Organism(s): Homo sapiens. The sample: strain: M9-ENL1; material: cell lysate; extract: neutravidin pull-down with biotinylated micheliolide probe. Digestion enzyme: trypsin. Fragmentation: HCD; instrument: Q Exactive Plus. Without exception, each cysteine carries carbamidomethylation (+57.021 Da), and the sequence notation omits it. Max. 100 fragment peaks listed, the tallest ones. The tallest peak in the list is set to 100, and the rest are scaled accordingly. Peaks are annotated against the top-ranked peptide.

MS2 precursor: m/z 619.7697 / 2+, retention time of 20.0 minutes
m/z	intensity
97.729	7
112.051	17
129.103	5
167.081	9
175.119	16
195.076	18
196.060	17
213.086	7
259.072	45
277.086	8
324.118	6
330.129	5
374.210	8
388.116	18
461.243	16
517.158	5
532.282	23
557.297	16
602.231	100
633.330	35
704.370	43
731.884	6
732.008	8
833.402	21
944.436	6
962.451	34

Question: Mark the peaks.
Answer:
175.119,y1+
374.210,y3+
461.243,y4+
532.282,y5+
633.330,y6+
704.370,y7+
833.402,y8+
962.451,y9+
277.086,b2+
944.436,y9-H2O+
213.086,b2-CH4SO+
259.072,b2-H2O+
388.116,b3-H2O+
517.158,b4-H2O+
330.129,internal-EEA

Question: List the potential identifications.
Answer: EM[Oxidation]EEATASAQR
Certainty: 0.99